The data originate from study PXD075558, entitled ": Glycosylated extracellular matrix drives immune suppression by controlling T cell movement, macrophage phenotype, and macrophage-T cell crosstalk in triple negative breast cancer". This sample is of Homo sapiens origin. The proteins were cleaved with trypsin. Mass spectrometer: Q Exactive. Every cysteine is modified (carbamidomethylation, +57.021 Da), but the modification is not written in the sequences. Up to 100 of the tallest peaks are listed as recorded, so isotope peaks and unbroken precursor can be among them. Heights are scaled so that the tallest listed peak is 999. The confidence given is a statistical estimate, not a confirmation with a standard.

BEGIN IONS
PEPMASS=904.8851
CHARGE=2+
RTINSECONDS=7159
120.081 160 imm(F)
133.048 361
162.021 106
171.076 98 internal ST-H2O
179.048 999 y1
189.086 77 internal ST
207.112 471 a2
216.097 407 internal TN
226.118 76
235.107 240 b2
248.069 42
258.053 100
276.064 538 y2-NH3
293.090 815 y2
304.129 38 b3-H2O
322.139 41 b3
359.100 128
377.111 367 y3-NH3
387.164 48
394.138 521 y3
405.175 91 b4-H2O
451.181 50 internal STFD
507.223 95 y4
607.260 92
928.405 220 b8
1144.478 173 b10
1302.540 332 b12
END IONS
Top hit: SFSTFDKDTDSAITNC
Certainty: secure
Elemental formula: C75H113N19O31S
Calculated mass: 1807.7571 Da
Precursor mass error: -0.8 ppm
Intensity explained: 86%
Backbone bonds with an ion: 8 of 15
From protein: Tenascin (TNC, P24821)
Protein positions: 2121-2136
Measured neutral mass: 1807.756 Da
Specificity: one end was not made by the enzyme
Order taken from the database: S1-F2, T4-D8, T9-D10, S11-A12